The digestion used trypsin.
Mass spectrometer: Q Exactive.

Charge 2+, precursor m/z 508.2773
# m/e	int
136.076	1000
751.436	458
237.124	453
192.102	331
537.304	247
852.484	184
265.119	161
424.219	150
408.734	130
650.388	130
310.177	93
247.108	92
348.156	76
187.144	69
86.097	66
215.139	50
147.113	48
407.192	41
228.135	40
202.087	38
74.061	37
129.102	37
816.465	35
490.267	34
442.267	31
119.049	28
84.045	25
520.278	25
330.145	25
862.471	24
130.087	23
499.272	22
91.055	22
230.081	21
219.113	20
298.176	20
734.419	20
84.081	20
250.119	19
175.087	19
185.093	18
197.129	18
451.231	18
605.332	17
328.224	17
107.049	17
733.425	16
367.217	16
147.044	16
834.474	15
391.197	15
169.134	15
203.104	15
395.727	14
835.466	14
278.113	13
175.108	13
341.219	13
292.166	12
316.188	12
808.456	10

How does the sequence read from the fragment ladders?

The neutral mass is 1014.540 Da for the 2+ precursor at m/z 508.2773.

With water plus a proton (19.018) as the starting point, the y ladder from the C-terminus reads:
y1 147.113: +128.095 = K
y2 310.177: +163.064 = Y
y3 424.219: +114.042 = N
y4 537.304: +113.085 = L/I
y5 650.388: +113.084 = L/I
y6 751.436: +101.048 = T
y7 852.484: +101.048 = T
Subtracting the last y ion from MH+: 163.06 = Y

The peptide matched here is YTTILNYK; its mass is calculated as 1014.539 Da. The mass differences alone cannot distinguish L from I.

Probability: 0.99
Assignments:
y1	147.113
y2	310.177
y3	424.219
y4	537.304
y5	650.388
y6	751.436
y7	852.484
b2	265.119
y1-18	129.102
y1-17	130.087
y2-18	292.166
y3-17	407.192
y4-17	520.278
y6-18	733.425
y6-18^2	367.217
y7-18	834.474
b2-18	247.108
b3-18	348.156
a2	237.124
precursor-18^2	499.272
int TT-28	175.108
int TT-18	185.093
int TI-28	187.144
int TI-18	197.129
int TT	203.104
int TI	215.139
int LN	228.135
int NY-28	250.119
int NY	278.113
int TTI-18	298.176
int TTI	316.188
int TIL	328.224
int ILN	341.219
int LNY	391.197
int TILN	442.267
immonium T	74.061
immonium K-17	84.081
immonium L/I	86.097
immonium Y	136.076